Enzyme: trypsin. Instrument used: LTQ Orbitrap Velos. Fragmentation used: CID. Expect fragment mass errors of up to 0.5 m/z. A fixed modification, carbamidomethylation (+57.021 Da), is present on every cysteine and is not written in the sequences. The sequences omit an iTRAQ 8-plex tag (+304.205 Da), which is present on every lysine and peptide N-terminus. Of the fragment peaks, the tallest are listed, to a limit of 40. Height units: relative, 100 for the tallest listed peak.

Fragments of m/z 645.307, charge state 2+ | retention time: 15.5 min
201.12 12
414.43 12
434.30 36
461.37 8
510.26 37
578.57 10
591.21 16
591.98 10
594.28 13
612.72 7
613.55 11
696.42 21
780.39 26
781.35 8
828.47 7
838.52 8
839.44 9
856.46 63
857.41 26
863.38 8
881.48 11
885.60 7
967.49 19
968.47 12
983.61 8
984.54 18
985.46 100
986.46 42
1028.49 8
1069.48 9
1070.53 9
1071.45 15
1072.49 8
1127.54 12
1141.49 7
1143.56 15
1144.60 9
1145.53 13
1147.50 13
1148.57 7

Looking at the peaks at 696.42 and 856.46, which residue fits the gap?
That is a gap of 160.04, so it matches cysteine (C) with carbamidomethylation (residue mass 160.03).

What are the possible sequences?
ECGETFSR, probability 0.99

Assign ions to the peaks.
856.46 y7+ | 510.26 y4+ | 434.30 b1+ | 780.39 b4+ | 857.41 y7+ isotope | 696.42 y6+ | 594.28 b2+ | 881.48 b5+ | 839.44 y7-NH3+ | 863.38 b5-H2O+ | 838.52 y7-H2O+ | 781.35 b4+ isotope | 1028.49 b6+

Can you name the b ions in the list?
b1, b2, b4, b5 and b6.

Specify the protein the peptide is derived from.
Paternally-expressed gene 3 protein (Peg3, A0A8I5Y6D0, Rattus norvegicus), residues 463 to 470.

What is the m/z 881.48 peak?
That peak, m/z 881.48, is b5+: the first 5 residues (ECGET), charge 1+.